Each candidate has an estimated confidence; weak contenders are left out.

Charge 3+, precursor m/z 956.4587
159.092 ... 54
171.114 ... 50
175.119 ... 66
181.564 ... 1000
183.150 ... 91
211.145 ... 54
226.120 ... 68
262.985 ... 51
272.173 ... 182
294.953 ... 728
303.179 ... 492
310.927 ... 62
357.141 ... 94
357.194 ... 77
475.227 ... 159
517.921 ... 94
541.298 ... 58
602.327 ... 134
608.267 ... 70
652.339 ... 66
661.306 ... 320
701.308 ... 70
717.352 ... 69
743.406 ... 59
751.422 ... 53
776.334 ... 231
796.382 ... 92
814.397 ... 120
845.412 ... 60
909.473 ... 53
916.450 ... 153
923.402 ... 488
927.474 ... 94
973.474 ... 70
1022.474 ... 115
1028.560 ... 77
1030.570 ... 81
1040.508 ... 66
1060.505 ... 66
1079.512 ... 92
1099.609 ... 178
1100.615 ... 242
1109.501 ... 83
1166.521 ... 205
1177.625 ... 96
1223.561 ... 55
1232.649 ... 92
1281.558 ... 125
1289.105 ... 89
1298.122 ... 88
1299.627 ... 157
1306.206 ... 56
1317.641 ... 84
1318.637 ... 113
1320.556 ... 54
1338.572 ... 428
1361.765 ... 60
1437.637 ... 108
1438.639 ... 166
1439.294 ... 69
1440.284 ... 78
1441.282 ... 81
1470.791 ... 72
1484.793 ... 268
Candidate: EGSTPTAGILMTTGIVGDGSVFDWGDQR, 99%
Modified residues: none | Formula: C123H191N33O44S | Monoisotopic mass: 2866.3443 Da | Precursor mass error: +3.5 ppm | Share of listed intensity explained: 46% | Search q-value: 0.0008 | Protein: Vacuolar protein sorting/targeting protein VPS10 (PEP1, P32319) | Position in protein: 458-485 | Taxon: Saccharomyces cerevisiae | Precursor neutral mass: 2866.354 Da
Matched peaks: Imm-W 159.092; internal-GI 171.114; y(1) 175.119; y(2) 303.179; b(4)-H2O 357.141; y(4) 475.227; y(5) 661.306; b(8) 701.308; y(6) 776.334; b(9)-H2O 796.382; b(9) 814.397; b(10)-H2O 909.473; y(7) 923.402; b(10) 927.474; y(8) 1022.474; b(11)-H2O 1040.508; y(9) 1109.501; y(10) 1166.521; y(11) 1281.558; y(25)-NH3++ 1289.105; b(14)-H2O 1299.627; b(14) 1317.641; b(14) 13C 1318.637; y(12)-H2O 1320.556; y(12) 1338.572; y(13) 1437.637; y(13) 13C 1438.639

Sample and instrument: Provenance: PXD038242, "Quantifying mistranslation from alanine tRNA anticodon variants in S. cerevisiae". The specimen is from Saccharomyces cerevisiae. Recorded for this sample: material: cells; medium: medium lacking leucine and uracil. The proteins had been digested by trypsin. Instrument and fragmentation method: Orbitrap Eclipse, HCD.